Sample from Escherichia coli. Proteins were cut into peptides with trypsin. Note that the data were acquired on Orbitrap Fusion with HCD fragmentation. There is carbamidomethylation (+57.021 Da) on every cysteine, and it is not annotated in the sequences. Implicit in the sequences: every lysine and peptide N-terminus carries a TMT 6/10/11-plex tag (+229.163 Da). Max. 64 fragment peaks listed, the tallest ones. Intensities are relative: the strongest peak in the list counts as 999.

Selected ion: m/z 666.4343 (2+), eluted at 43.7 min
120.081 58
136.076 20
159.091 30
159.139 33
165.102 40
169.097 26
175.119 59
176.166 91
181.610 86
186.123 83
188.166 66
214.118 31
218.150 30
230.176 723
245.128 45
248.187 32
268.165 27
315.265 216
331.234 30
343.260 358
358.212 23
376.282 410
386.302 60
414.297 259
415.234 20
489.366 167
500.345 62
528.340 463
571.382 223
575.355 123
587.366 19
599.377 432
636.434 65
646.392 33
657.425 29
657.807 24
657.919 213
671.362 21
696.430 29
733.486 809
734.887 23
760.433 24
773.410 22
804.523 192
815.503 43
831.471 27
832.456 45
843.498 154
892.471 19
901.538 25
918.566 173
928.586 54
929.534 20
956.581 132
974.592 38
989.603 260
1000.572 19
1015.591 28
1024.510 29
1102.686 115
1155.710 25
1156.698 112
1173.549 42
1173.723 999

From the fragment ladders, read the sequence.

A neutral mass of 1330.854 Da follows from the precursor at m/z 666.4343 with charge 2+.

Starting from water plus a proton (19.018), the y series reads from the C-terminus:
y1 376.282: +357.264 = K(+229.16)
y2 489.366: +113.084 = L/I
y3 636.434: +147.068 = F
y4 733.486: +97.052 = P
y5 804.523: +71.037 = A
y6 918.566: +114.043 = N
y7 989.603: +71.037 = A
MH+ minus the last y ion: 342.26 = L/I with the terminal +229.16

b ladder (N-terminus first), start = proton (1.007):
b1 343.260: +342.253 = L/I with the terminal +229.16
b2 414.297: +71.037 = A
b3 528.340: +114.043 = N
b4 599.377: +71.037 = A
b5 696.430: +97.053 = P
b6 843.498: +147.068 = F
b7 956.581: +113.083 = L/I
Last b ion to MH+ minus water: 357.27 = K(+229.16)

Peptide match LANAPFIK; calc. mass 1330.838 Da. The ladders do not distinguish L from I.

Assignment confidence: near certain
Ion assignments: 376.282 = y1 | 489.366 = y2 | 636.434 = y3 | 733.486 = y4 | 804.523 = y5 | 918.566 = y6 | 989.603 = y7 | 343.260 = b1 | 414.297 = b2 | 528.340 = b3 | 599.377 = b4 | 696.430 = b5 | 843.498 = b6 | 956.581 = b7 | 901.538 = y6-NH3 | 315.265 = a1 | 386.302 = a2 | 500.345 = a3 | 571.382 = a4 | 815.503 = a6 | 928.586 = a7 | 657.425 = precursor-H2O 2+ | 657.919 = precursor-NH3 2+ | 169.097 = internal-AP | 245.128 = internal-PF | 120.081 = imm F